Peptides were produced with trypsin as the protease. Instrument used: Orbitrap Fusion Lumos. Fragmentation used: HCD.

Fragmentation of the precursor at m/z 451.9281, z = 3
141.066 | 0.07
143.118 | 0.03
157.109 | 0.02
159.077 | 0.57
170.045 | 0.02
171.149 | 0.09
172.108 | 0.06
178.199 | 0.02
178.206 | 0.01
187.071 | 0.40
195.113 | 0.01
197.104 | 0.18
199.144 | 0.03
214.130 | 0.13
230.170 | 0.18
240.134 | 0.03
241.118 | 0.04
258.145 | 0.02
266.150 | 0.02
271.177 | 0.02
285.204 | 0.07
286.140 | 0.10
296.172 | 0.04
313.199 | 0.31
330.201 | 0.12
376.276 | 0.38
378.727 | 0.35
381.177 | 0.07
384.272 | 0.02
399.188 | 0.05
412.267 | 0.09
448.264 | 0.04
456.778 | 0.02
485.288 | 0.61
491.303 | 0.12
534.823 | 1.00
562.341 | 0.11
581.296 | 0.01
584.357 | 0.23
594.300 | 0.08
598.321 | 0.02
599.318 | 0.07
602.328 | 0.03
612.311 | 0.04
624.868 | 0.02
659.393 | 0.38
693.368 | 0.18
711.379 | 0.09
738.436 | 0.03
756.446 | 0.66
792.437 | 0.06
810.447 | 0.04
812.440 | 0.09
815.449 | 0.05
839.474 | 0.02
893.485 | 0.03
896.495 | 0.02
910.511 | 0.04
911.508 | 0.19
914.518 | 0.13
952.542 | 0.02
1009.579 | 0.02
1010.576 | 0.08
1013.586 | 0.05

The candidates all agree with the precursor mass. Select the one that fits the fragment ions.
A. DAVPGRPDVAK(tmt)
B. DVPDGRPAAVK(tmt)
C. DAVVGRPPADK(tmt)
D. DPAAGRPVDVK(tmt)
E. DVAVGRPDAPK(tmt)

C; DAVVGRPPADK(tmt). Tally of matched b and y ions: 6 for A, 1 for B, 14 for C, 1 for D and 10 for E.

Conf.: 99%
Labelled peaks:
y1+ 376.276
y2+ 491.303
y3+ 562.341
y4+ 659.393
y4++ 330.201
y5+ 756.446
y5++ 378.727
y6++ 456.778
y7++ 485.288
y8++ 534.823
y9++ 584.357
b2+ 187.071
b3+ 286.140
b8+ 792.437
y5-H2O+ 738.436
y6-NH3++ 448.264
y7-NH3+ 952.542
a2+ 159.077
a3+ 258.145
int(VV-CO) 171.149
int(PP) 195.113
int(VV) 199.144
int(GR) 214.130
int(PPA) 266.150
int(VGR) 313.199
int(PPAD) 381.177
int(VVGR) 412.267
whole tag 230.170